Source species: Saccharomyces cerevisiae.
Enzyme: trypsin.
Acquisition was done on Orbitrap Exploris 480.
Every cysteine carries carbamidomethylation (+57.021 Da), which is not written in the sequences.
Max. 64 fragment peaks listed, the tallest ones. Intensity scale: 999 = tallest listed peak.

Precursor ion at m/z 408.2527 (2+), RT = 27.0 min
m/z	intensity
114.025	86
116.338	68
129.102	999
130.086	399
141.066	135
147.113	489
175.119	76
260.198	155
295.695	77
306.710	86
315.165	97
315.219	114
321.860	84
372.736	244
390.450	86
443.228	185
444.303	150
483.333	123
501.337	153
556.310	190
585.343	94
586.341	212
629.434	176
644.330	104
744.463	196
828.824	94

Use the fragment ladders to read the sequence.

Precursor m/z 408.2527, charge 2+, neutral mass 814.491 Da.

Take water plus a proton (19.018) as the start and read the y series from the C-terminus:
y1 147.113: +128.095 = K
y2 260.198: +113.085 = L/I
y4 501.337: +241.139 = perhaps L/I + Q (order unknown)
y5 629.434: +128.097 = K
y6 744.463: +115.029 = D
MH+ - last y ion: 71.04 = A

b ladder, starting at 1.007 for a proton, read from the N-terminus:
b? 315.165: +314.158 = perhaps K + W, or Q + W (order unknown)
b? 443.228: +128.063 = Q
b? 556.310: +113.082 = L/I
Remaining mass between the last b ion and MH+ - H2O: 241.18 = perhaps K + L/I (order unknown)

For the matched peptide, ADKQLLK, the calculated mass is 814.491 Da. The masses do not tell L from I, so that choice is not read from the ladders.

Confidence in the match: 99%
Peak annotations: 129.10 is y(1)-H2O+ | 130.09 is y(1)-NH3+ | 147.11 is y(1)+ | 260.20 is y(2)+ | 306.71 is y(5)-NH3++ | 315.17 is b(3)+ | 315.22 is y(5)++ | 372.74 is y(6)++ | 443.23 is b(4)+ | 501.34 is y(4)+ | 556.31 is b(5)+ | 629.43 is y(5)+ | 744.46 is y(6)+